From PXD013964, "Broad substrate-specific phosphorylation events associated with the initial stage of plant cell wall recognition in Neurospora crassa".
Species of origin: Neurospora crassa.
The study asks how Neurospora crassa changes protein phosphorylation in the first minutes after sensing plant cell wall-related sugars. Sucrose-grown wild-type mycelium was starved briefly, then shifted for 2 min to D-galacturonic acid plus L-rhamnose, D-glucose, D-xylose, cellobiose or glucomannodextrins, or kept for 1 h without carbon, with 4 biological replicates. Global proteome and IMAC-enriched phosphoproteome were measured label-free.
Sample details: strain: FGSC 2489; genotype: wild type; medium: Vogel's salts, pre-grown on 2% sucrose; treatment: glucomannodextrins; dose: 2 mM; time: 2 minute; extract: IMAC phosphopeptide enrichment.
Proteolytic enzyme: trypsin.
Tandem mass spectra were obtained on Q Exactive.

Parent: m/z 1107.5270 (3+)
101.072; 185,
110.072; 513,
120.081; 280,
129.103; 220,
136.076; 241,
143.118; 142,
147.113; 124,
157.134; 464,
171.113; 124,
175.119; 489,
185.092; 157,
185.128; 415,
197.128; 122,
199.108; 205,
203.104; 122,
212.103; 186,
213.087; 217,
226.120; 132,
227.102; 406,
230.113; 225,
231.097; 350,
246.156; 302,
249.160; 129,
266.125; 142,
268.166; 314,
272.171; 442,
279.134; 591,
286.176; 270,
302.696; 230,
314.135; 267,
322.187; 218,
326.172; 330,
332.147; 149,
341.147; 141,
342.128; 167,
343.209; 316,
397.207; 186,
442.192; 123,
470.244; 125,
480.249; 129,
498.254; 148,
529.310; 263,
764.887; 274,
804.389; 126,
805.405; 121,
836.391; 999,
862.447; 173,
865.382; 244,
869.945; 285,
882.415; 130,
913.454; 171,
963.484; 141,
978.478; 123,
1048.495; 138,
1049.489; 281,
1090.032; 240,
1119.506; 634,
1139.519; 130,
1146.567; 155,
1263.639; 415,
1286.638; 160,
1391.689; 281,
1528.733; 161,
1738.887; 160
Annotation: 110.072 is immonium H; 175.119 is y1; 157.134 is a2; 272.171 is y2; 185.128 is b2; 1263.639 is y13; 231.097 is TE internal; 343.209 is y3; 268.166 is b3-H2O; 869.945 is y17²⁺; 1391.689 is y14; 1049.489 is b20-NH3²⁺; 120.081 is immonium F; 764.887 is y15²⁺; 286.176 is b3; 314.135 is TET-H2O internal; 529.310 is y5; 1090.032 is y22-H3PO4²⁺; 230.113 is TQ internal; 213.087 is TE-H2O internal; 212.103 is TQ-H2O internal; 397.207 is b4-H2O; 101.072 is immonium Q; 862.447 is y8; 913.454 is b9-H2O; 1528.733 is y15; 1738.887 is y17; 1146.567 is y23-H3PO4²⁺; 332.147 is TET internal; 498.254 is b5-H2O; 266.125 is HQ internal; 143.118 is LG-CO internal; 963.484 is y9; 171.113 is LG internal; 203.104 is TE-CO internal
Peptide candidates:
#1 ALTETQSSLLGGENT[Phospho]PLHQGVGSTGFESVAPR (good, 90%)
Formula: C138H223N40O53P
Theoretical neutral mass: 3319.5722 Da
Bonds covered: 12 of 31
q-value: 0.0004
Protein match: Pre-mRNA-splicing factor cef-1 (cef-1, Q7SAF6)
Observed mass: 3319.559 Da
Residues the ladder does not order: A1-L2, E4-T15, P16-L17, G20-S23, G25-E27, S28-V29